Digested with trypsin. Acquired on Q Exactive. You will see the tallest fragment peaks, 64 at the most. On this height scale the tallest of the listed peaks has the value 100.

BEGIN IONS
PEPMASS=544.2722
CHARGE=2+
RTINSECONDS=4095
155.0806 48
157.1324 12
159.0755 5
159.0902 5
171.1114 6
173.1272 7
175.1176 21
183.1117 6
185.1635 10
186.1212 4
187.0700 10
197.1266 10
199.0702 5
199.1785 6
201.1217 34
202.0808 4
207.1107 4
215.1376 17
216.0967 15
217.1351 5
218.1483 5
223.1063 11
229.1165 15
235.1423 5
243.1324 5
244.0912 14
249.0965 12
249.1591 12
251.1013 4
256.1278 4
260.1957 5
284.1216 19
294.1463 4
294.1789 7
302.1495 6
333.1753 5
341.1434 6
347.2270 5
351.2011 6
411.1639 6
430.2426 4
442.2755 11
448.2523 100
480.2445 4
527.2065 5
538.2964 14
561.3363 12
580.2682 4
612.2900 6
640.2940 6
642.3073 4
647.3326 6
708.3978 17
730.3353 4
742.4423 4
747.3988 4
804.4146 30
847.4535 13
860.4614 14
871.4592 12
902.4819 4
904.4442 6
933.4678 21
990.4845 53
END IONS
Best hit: PGEGGELPGFK (almost certain, 99%)
Mods: none; Formula: C49H74N12O16; Precursor error: -4.3 ppm; Share of listed intensity explained: 51%; Bond coverage: 8 of 10; Order not shown by the fragments: G5-E6, F10-K11
What each peak is:
ion	m/z
b2	155.0806
internal GE-CO	159.0755
internal GE	187.0700
internal EL-CO	215.1376
internal EL	243.1324
internal GEG	244.0912
a3	256.1278
b3	284.1216
y2	294.1789
internal PGF	302.1495
b4	341.1434
y3	351.2011
y4-H2O	430.2426
y4	448.2523
b6	527.2065
y5	561.3363
b7	640.2940
y7	747.3988
y8	804.4146
y9	933.4678
y10	990.4845